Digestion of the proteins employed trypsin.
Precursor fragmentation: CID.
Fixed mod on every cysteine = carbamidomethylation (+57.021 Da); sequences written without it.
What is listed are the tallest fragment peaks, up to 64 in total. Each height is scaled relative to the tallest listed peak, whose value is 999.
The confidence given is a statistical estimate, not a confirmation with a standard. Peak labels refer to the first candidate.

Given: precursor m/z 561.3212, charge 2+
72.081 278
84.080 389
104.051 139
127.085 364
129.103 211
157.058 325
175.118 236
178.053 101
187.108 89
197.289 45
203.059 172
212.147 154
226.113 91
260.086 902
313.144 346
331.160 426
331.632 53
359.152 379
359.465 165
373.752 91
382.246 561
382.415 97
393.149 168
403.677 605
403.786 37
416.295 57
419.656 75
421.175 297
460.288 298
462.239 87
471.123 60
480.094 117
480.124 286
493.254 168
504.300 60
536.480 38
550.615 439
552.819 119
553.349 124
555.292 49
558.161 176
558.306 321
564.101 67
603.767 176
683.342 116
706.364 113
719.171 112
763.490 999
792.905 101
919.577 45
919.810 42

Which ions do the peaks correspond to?
| m/z | ion |
|---|---|
| 175.118 | y1 +R |
| 416.295 | y3 +LK |
| 553.349 | y4 +H |
| 763.490 | y6 +PI |
| 382.246 | y6++ |
| 919.577 | y8 +GV |
| 460.288 | y8++ |
| 260.086 | b3 +SDG |
| 359.152 | b4 +V |
| 706.364 | b7 +PIH |
| 331.160 | a4 |
| 552.819 | p-NH3++ |
| 72.081 | imm V |
| 84.080 | imm K-NH3 |

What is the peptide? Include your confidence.
- SDGVPIHLKR: 99%

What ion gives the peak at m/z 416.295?
The signal at m/z 416.295 is annotated y3: the last 3 residues (LKR), charge 1+.